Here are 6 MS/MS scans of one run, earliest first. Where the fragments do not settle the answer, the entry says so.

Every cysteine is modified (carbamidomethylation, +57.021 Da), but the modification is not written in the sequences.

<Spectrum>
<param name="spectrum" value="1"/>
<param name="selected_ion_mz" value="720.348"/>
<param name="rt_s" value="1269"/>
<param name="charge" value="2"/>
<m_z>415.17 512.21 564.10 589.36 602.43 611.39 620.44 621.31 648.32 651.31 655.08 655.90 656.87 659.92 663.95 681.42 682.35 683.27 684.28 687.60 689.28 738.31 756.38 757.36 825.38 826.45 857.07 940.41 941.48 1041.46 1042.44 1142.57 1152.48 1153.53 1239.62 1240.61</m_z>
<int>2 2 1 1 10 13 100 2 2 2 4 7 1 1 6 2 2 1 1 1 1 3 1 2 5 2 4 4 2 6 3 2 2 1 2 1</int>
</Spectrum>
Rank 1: LSPTTN[Deamidated]SSSTTSQK (prob. 95%)
Interpreted peaks: y10-H2O^2 = 512.21 | y12-H2O^2 = 611.39 | y12^2 = 620.44 | y6 = 651.31 | y13^2 = 663.95 | y7 = 738.31 | y8 = 825.38 | y8 M+1 = 826.45 | y9 = 940.41 | y9 M+1 = 941.48 | y10 = 1041.46 | y10 M+1 = 1042.44

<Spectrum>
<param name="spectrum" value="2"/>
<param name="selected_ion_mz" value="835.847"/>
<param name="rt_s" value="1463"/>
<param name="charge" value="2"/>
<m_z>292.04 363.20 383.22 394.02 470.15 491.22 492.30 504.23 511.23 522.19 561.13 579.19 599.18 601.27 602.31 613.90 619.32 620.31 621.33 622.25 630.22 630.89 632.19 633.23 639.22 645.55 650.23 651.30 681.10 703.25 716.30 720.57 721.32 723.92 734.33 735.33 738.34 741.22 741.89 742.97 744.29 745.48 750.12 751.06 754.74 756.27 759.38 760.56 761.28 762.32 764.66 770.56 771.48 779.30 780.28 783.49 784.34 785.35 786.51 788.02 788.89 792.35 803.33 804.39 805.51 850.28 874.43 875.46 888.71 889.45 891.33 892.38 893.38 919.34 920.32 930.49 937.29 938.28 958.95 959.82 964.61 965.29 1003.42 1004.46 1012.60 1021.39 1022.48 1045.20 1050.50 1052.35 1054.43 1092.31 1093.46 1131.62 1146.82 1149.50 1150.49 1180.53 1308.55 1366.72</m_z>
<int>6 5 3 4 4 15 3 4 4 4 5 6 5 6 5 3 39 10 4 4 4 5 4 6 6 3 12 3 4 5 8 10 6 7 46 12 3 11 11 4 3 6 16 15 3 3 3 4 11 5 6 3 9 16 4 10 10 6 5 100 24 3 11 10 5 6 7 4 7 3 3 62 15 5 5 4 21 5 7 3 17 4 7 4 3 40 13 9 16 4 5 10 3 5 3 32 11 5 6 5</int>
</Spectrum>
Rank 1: DDYQGAEASN[Deamidated]QQTSR (prob. 95%)
Interpreted peaks: y3 = 363.20 | b3 = 394.02 | y4 = 491.22 | y4 M+1 = 492.30 | b4-H2O = 504.23 | y9^2 = 511.23 | b4 = 522.19 | b5-H2O = 561.13 | b5 = 579.19 | y5-H2O = 601.27 | y5 = 619.32 | y5 M+1 = 620.31 | b6-H2O = 632.19 | b6-NH3 = 633.23 | b6 = 650.23 | b6 M+1 = 651.30 | y6-H2O = 716.30 | y6 = 734.33 | y6 M+1 = 735.33 | b7-H2O = 761.28 | b7 = 779.30 | b7 M+1 = 780.28 | y7-H2O = 803.33 | b8 = 850.28 | y8-H2O = 874.43 | y8 = 892.38 | y8 M+1 = 893.38 | b9-H2O = 919.34 | b9-NH3 = 920.32 | b9 = 937.29 | b9 M+1 = 938.28 | y9-H2O = 1003.42 | y9 = 1021.39 | y9 M+1 = 1022.48 | b10 = 1052.35 | y11 = 1149.50 | y11 M+1 = 1150.49 | b11 = 1180.53 | b12 = 1308.55

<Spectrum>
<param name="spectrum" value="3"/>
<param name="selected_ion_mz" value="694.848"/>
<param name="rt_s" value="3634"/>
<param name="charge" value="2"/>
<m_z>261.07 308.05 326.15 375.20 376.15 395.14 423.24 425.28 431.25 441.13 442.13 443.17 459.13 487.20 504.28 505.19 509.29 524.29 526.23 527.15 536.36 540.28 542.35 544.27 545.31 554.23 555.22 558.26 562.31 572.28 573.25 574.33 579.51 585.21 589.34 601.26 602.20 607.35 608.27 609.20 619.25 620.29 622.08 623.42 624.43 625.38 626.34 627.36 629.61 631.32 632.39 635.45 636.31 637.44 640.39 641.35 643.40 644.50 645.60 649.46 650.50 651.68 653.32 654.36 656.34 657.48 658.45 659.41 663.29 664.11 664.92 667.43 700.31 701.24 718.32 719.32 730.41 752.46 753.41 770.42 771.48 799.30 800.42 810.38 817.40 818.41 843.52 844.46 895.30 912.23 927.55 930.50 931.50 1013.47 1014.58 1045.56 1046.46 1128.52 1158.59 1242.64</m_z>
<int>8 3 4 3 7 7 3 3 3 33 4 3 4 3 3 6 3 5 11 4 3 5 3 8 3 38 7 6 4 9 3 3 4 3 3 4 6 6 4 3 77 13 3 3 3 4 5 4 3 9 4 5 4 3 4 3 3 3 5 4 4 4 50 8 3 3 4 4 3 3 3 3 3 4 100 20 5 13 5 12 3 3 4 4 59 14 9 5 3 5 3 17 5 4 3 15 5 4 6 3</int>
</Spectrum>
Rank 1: ETLDLVVNEN[Deamidated]NK (prob. 80%); ETLDLVVN[Deamidated]ENNK (prob. 15%)
Interpreted peaks under the best match: y2 = 261.07 | b3-H2O = 326.15 | y3 = 376.15 | a4 = 431.25 | b4-H2O = 441.13 | b4-H2O M+1 = 442.13 | b4 = 459.13 | y4-H2O = 487.20 | y4 = 505.19 | a5 = 544.27 | b5-H2O = 554.23 | b5-H2O M+1 = 555.22 | b5 = 572.28 | b5 M+1 = 573.25 | y5-H2O = 601.26 | y5-NH3 = 602.20 | y5 = 619.25 | y5 M+1 = 620.29 | b6-H2O = 653.32 | b6-H2O M+1 = 654.36 | y6-H2O = 700.31 | y6 = 718.32 | y6 M+1 = 719.32 | b7-H2O = 752.46 | b7-H2O M+1 = 753.41 | b7 = 770.42 | b7 M+1 = 771.48 | y7 = 817.40 | y7 M+1 = 818.41 | y8 = 930.50 | y8 M+1 = 931.50 | b9 = 1013.47 | b9 M+1 = 1014.58 | y9 = 1045.56 | y9 M+1 = 1046.46 | b10 = 1128.52 | y10 = 1158.59

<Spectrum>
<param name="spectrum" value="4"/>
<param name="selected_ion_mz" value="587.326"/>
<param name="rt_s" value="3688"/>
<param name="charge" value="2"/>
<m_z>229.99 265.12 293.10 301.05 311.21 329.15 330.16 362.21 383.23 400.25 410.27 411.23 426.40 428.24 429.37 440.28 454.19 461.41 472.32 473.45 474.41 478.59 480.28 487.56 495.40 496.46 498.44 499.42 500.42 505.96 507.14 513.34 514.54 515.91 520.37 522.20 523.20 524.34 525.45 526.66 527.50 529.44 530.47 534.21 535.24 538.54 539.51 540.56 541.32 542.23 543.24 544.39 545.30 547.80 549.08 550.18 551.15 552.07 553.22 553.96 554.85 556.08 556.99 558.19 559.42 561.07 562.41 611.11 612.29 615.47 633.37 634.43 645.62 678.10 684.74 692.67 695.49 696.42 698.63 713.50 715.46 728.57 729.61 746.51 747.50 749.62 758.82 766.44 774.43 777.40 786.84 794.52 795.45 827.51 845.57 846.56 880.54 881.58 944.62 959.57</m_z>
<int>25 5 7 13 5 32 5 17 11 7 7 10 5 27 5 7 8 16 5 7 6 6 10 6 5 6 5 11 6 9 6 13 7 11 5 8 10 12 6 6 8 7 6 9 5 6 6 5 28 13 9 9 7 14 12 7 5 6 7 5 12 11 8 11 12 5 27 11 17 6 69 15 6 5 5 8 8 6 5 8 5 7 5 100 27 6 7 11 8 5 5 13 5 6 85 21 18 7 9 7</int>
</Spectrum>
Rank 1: NN[Deamidated]VVLATVTNK (prob. 60%); N[Deamidated]NVVLATVTNK (prob. 40%)
Interpreted peaks under the best match: b2 = 229.99 | b3-H2O = 311.21 | b3 = 329.15 | y3 = 362.21 | a4 = 400.25 | b4-H2O = 410.27 | b4-NH3 = 411.23 | b4 = 428.24 | b4 M+1 = 429.37 | y4 = 461.41 | a5 = 513.34 | b5-NH3 = 524.34 | b5 = 541.32 | b5 M+1 = 542.23 | y5 = 562.41 | b6 = 612.29 | y6 = 633.37 | y6 M+1 = 634.43 | b7-H2O = 695.49 | b7 = 713.50 | y7 = 746.51 | y7 M+1 = 747.50 | b8-H2O = 794.52 | y8-H2O = 827.51 | y8 = 845.57 | y8 M+1 = 846.56 | y9 = 944.62

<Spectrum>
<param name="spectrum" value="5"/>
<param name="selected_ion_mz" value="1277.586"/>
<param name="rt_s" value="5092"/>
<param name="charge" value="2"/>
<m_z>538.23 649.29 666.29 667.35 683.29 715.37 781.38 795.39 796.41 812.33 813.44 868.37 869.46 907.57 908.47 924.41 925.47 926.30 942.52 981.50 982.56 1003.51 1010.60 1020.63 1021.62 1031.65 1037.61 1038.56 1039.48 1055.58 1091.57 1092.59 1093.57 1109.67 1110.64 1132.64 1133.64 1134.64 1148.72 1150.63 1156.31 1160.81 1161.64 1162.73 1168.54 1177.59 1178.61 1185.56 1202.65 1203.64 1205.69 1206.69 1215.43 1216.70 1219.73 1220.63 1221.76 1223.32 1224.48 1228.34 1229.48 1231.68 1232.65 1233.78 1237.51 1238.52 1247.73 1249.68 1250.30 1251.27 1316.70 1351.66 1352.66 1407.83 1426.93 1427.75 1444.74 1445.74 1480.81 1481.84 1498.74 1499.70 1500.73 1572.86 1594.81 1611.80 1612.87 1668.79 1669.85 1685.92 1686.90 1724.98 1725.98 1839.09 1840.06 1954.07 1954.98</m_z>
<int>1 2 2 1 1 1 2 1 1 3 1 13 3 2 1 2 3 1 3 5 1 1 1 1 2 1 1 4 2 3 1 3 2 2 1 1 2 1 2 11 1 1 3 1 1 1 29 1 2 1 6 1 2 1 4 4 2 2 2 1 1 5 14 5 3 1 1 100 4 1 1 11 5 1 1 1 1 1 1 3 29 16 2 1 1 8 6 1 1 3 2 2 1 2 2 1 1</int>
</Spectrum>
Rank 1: LENQDDNLIFNQQISDQFDEK isolated at M+1 (prob. 75%); LENQDDNLIFNQQ[Deamidated]ISDQFDEK (prob. 5%); LENQDDNLIFNQ[Deamidated]QISDQFDEK (prob. 5%)
Interpreted peaks under the best match: y5 = 666.29 | y5 M+1 = 667.35 | b7-NH3 = 812.33 | b7-NH3 M+1 = 813.44 | y7 = 868.37 | y7 M+1 = 869.46 | b8-NH3 = 925.47 | b8-NH3 M+1 = 926.30 | b8 = 942.52 | y8 = 981.50 | y8 M+1 = 982.56 | b9-NH3 = 1038.56 | b9-NH3 M+1 = 1039.48 | b9 = 1055.58 | y9-NH3 = 1092.59 | y9-NH3 M+1 = 1093.57 | y9 = 1109.67 | y9 M+1 = 1110.64 | b10 = 1202.65 | b10 M+1 = 1203.64 | y10-H2O = 1219.73 | y10 = 1237.51 | y10 M+1 = 1238.52 | y11 = 1351.66 | y11 M+1 = 1352.66 | y12-NH3 = 1481.84 | y12 = 1498.74 | y12 M+1 = 1499.70 | y13 = 1611.80 | y13 M+1 = 1612.87 | b14 = 1685.92 | b14 M+1 = 1686.90

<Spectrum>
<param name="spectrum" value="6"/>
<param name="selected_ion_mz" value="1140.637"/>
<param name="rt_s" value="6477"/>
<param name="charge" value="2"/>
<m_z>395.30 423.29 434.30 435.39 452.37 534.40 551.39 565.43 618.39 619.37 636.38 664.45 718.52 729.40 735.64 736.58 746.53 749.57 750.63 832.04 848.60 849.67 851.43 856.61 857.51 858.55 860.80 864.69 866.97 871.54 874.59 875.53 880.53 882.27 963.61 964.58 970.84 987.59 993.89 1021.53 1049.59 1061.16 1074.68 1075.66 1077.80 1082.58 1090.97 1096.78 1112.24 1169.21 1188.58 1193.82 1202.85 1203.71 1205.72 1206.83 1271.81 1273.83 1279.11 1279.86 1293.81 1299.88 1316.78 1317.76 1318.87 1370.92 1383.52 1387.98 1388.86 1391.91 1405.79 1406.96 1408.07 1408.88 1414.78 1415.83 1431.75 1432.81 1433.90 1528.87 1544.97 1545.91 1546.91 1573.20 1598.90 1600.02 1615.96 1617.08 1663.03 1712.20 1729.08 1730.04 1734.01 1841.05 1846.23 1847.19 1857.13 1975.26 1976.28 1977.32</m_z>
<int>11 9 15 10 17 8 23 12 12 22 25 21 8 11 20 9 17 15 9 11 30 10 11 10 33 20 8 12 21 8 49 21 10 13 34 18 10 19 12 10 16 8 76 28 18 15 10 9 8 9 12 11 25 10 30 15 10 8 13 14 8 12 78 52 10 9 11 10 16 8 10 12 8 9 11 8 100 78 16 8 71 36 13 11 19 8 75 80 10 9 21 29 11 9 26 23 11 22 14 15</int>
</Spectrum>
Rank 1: VPLLQIALDNQSIQEAIESAK (prob. 90%)
Interpreted peaks: a4 = 395.30 | b4 = 423.29 | y4 = 434.30 | b5-NH3 = 534.40 | b5 = 551.39 | y6 = 618.39 | b6 = 664.45 | b7-NH3 = 718.52 | y7-H2O = 729.40 | b7 = 735.64 | b7 M+1 = 736.58 | b8 = 848.60 | b8 M+1 = 849.67 | y8-H2O = 857.51 | y8-H2O M+1 = 858.55 | b9 = 963.61 | b9 M+1 = 964.58 | b10 = 1077.80 | b11 = 1205.72 | b11 M+1 = 1206.83 | y12 = 1317.76 | y12 M+1 = 1318.87 | b13-H2O = 1387.98 | b13-NH3 = 1388.86 | b13 = 1405.79 | y13-H2O = 1414.78 | y13-H2O M+1 = 1415.83 | y13 = 1432.81 | y13 M+1 = 1433.90 | y14-NH3 = 1528.87 | y14 = 1545.91 | y14 M+1 = 1546.91 | y15-H2O = 1598.90 | y15-H2O M+1 = 1600.02 | b15 = 1663.03 | y16 = 1730.04 | b16 = 1734.01 | y17-NH3 = 1841.05

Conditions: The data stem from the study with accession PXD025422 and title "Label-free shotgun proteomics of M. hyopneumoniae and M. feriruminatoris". Organisms in this study: Mesomycoplasma hyopneumoniae 232 and Mycoplasma feriruminatoris. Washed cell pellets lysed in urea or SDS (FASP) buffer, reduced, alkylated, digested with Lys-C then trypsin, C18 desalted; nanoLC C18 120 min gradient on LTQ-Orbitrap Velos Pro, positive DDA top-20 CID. Sample details: strain: 232; material: cells; medium: Hayflick medium without glucose with 0.5% sodium pyruvate; time: 48 h growth. The digest was prepared with trypsin. Recorded with CID fragmentation (instrument: LTQ Orbitrap Velos). Fragment tolerance: 0.5 m/z.